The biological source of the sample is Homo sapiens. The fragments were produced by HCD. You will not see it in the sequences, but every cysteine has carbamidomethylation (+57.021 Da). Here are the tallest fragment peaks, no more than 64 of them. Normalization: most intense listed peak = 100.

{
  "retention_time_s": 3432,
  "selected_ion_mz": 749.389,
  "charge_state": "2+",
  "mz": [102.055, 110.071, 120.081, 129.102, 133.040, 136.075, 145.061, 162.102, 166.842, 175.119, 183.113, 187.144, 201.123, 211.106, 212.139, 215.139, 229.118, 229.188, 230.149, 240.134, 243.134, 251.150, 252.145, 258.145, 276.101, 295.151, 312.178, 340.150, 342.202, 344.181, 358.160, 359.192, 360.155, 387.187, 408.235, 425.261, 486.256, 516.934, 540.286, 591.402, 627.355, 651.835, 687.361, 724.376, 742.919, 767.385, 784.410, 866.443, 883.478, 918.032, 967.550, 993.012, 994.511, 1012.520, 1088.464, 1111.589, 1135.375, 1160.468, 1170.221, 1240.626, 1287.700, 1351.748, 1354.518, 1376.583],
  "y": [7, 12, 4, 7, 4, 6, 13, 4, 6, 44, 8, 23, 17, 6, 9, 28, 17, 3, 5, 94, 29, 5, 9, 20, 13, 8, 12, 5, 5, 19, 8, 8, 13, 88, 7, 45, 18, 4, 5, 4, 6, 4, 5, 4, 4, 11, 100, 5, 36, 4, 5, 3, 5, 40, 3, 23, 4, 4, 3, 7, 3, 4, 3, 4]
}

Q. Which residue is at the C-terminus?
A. R, arginine.

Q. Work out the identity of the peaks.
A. y1 175.119 | y2 312.178 | y3 425.261 | y4 540.286 | y5 687.361 | y6 784.410 | y7 883.478 | y8 1012.520 | y9 1111.589 | y10 1240.626 | b1 145.061 | b2 258.145 | b3 387.187 | b4 486.256 | y2-NH3 295.151 | y3-NH3 408.235 | y6-NH3 767.385 | y7-NH3 866.443 | y8-H2O 994.511 | b2-H2O 240.134 | a2 230.149 | a3 359.192 | internal EV-CO 201.123 | internal EV-H2O 211.106 | internal IE-CO 215.139 | internal EV 229.118 | internal IE 243.134 | internal LH 251.150 | internal EVE-H2O 340.150 | internal IEV 342.202 | internal EVE 358.160 | internal PFD 360.155 | Imm-E 102.055 | Imm-H 110.071 | Imm-F 120.081

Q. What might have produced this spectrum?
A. [+43.0058]-TIEVEVPFDLHR (confidence 0.99)